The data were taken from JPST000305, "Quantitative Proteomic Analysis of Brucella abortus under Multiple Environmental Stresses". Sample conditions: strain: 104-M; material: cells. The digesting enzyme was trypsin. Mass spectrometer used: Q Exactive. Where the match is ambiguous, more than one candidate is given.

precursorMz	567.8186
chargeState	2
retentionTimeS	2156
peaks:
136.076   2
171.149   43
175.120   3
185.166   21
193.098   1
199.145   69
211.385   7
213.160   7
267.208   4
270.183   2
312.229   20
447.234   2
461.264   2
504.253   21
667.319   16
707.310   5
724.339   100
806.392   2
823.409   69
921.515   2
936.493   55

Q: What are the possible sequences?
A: VVIVGYGSQGR
Reliability: near certain, 99%
Other possibilities: none

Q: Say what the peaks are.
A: 724.339 -> y7; 823.409 -> y8; 199.145 -> b2; 936.493 -> y9; 171.149 -> a2; 504.253 -> y5; 185.166 -> internal-VI-CO; 312.229 -> b3; 667.319 -> y6; 213.160 -> internal-VI; 707.310 -> y7-NH3; 175.120 -> y1; 447.234 -> y4; 270.183 -> internal-IVG; 136.076 -> Imm-Y

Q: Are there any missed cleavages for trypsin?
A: None.

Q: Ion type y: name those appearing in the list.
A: y1, y4, y5, y6, y7, y8 and y9.

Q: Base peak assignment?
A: The peak at m/z 724.339 comes from y7, that is, the last 7 residues (GYGSQGR), charge 1+.